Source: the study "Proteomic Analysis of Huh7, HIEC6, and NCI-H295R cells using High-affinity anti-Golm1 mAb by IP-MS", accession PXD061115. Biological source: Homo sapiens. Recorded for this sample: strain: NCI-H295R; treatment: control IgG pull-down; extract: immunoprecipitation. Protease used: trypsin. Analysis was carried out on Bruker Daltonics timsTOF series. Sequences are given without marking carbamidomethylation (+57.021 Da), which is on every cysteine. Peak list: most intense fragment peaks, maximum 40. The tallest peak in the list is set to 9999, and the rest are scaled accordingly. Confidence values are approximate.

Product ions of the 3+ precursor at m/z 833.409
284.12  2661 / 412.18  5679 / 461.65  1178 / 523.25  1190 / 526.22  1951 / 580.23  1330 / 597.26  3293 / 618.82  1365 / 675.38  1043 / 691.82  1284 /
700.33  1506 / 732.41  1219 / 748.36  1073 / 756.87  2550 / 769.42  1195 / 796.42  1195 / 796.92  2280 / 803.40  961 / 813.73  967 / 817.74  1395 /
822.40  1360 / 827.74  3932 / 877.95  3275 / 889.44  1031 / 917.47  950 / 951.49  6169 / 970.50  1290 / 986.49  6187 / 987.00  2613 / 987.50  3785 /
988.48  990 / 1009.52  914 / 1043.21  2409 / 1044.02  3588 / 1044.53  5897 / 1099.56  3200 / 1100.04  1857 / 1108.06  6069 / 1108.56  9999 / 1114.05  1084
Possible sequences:
1) [+26.0157]-EQQNAFYEILHLPNLTEEQR [strong, 90%]
Mods: an acetaldehyde adduct on the N-terminus
Calculated mass: 2497.2238 Da
Matched intensity: 80%
Cleavages seen: 10 of 19
Species: Staphylococcus aureus
Residues whose order the peaks leave open: E1-Q2, E8-L10, N14-R20
Ions assigned:
mz,ion
284.12,b2
412.18,b3
526.22,b4
580.23,b5-NH3
597.26,b5
618.82,y10^2
691.82,b11-NH3^2
700.33,b11^2
748.36,b12-NH3^2
756.87,b12^2
796.42,y13^2
796.92,y13^2 iso1
827.74,p-NH3^3
877.95,y14^2
889.44,y7
951.49,y15^2
986.49,y8
987.00,y16^2
987.50,y16^2 iso1
1044.02,y17^2
1044.53,y17^2 iso1
1099.56,y9
1108.06,y18^2
1108.56,y18^2 iso1